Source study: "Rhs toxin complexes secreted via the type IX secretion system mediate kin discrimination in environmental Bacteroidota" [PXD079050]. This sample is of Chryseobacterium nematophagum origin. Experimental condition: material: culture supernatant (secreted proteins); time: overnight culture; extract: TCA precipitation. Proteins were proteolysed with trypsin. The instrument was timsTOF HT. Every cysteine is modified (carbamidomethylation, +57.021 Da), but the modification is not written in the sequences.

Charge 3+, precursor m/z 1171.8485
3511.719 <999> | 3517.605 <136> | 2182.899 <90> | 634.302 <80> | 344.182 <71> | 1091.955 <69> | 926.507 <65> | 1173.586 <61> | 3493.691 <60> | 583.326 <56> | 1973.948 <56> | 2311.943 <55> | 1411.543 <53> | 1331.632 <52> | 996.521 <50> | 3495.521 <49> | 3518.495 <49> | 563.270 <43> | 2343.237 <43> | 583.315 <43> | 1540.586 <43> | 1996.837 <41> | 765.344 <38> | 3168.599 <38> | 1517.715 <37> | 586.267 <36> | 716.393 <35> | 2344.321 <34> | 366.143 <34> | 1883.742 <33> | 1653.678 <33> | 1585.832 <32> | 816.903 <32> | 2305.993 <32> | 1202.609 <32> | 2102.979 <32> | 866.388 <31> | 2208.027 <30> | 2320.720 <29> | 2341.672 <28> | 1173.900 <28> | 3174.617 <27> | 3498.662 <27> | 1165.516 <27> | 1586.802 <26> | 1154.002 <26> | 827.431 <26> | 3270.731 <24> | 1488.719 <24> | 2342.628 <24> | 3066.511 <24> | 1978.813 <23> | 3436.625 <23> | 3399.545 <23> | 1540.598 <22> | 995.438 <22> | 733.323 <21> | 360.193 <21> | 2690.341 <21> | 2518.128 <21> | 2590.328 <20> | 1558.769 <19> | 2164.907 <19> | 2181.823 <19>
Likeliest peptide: FILNVEEEEVEWLDDLEGDDEETMADEATK 0.90
Modified residues: none
Calculated mass: 3512.5189 Da
Error: +1.4 ppm
Backbone bonds with an ion: 13 of 29
Taxon: Chryseobacterium nematophagum
Residues the ladder does not order: F1-E6, E7-V10, G18-E21, D26-K30
Ion assignments: 563.270 = y5; 634.302 = y6; 765.344 = y7; 866.388 = y8; 995.438 = y9; 1411.543 = y13; 1540.598 = y14; 1653.678 = y15; 1883.742 = y17; 1996.837 = y18; 2182.899 = y19; 1091.955 = y19^2; 2311.943 = y20; 716.393 = b6; 1202.609 = b10; 1331.632 = b11; 1517.715 = b12; 1973.948 = b16; 2102.979 = b17; 1978.813 = y18-H2O; 2164.907 = y19-H2O; 827.431 = b7-H2O